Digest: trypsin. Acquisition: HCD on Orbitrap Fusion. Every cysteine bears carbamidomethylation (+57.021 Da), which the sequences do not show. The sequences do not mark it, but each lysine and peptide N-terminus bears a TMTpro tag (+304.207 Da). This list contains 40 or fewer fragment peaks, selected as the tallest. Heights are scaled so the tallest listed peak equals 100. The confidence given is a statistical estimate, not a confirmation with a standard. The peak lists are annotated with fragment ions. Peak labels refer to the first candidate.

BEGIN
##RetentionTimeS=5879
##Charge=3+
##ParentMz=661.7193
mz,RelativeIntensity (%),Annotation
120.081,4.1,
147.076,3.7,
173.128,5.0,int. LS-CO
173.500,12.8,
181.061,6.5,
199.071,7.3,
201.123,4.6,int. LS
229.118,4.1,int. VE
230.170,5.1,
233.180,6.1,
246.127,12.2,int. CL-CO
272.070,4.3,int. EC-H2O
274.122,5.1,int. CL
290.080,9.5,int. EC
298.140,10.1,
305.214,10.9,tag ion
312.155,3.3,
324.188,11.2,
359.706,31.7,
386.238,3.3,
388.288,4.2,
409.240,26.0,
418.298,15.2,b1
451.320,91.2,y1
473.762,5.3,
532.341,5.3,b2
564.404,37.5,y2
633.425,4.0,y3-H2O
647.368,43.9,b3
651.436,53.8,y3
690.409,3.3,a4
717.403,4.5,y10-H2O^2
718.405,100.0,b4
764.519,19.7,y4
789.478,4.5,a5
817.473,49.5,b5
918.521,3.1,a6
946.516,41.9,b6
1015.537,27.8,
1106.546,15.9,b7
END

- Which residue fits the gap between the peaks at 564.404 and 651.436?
  A gap of 87.032 fits serine (S), residue mass 87.032.

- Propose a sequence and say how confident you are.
  1. INDAVECLLSLK	99%

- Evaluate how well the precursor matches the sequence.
  Calc. m/z 661.7195, error -0.3 ppm.

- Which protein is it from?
  Bifunctional glutamate/proline--tRNA ligase (Eprs1, A0A8I6GJ92), residues 857 to 868; it is shared, with other genes numbering 1.

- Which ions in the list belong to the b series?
  b1, b2, b3, b4, b5, b6 and b7.